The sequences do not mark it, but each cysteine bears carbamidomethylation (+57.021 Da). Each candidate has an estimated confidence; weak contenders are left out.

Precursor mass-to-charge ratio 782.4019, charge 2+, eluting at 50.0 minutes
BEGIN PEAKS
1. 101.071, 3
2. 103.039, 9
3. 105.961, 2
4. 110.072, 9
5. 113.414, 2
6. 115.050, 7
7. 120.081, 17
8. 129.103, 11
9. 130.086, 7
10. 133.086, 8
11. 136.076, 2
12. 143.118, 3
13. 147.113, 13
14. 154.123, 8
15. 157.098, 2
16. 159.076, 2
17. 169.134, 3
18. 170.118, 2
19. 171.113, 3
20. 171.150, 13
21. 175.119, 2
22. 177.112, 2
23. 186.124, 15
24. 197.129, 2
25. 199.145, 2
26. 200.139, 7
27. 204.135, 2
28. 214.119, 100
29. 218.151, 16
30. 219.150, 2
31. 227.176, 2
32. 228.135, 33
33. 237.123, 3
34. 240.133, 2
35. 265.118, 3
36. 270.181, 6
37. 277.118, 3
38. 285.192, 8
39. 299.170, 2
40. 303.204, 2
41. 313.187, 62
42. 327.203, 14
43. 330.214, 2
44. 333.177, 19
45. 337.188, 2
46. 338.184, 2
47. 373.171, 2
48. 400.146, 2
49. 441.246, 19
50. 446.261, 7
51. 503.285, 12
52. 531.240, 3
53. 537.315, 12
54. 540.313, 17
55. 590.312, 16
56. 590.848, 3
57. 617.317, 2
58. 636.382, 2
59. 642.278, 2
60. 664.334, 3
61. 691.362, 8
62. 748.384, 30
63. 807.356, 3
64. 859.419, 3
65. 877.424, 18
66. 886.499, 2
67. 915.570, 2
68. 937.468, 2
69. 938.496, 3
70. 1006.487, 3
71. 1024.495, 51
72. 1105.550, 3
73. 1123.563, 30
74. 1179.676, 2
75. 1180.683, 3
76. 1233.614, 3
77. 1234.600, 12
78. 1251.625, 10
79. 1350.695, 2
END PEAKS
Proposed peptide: [+43.0058]-AVVQVFEGTSGIDAK (0.90)
Modifications: carbamylation on the N-terminus
Elemental formula: C68H110N18O24
Monoisotopic mass: 1562.7940 Da
Precursor error: -3.1 ppm
Matched intensity: 83%
Bond coverage: 14 of 14
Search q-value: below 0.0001
From protein: V-type proton ATPase subunit B, brain isoform (Atp6v1b2, P62814)
Protein positions: 94-108
Neutral mass: 1562.789 Da
Residues the ladder does not order: none
Peak identities: 101.071 -> Q immonium, 115.050 -> b1, 120.081 -> F immonium, 129.103 -> y1-H2O, 130.086 -> y1-NH3, 143.118 -> internal GI-CO, 147.113 -> y1, 159.076 -> internal GT, 171.113 -> internal GI, 171.150 -> internal VV-CO, 186.124 -> a2, 199.145 -> internal VV, 200.139 -> y2-H2O, 214.119 -> b2, 218.151 -> y2, 228.135 -> internal VQ, 277.118 -> internal FE, 285.192 -> a3, 313.187 -> b3, 327.203 -> internal VVQ, 333.177 -> y3, 373.171 -> internal SGID, 441.246 -> b4, 446.261 -> y4, 503.285 -> y5, 540.313 -> b5, 590.312 -> y6, 691.362 -> y7, 748.384 -> y8, 859.419 -> y9-H2O, 877.424 -> y9, 1006.487 -> y10-H2O, 1024.495 -> y10, 1105.550 -> y11-H2O, 1123.563 -> y11, 1233.614 -> y12-H2O, 1234.600 -> y12-NH3, 1251.625 -> y12, 1350.695 -> y13

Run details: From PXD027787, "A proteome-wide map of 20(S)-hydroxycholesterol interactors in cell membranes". The analysed material came from Mus musculus. Sample conditions: strain: NIH3T3; material: cell lysate; extract: biotinylated 20(S)-hydroxycholesterol probe pulldown. The proteins had been digested by trypsin. Which fragmentation method? HCD.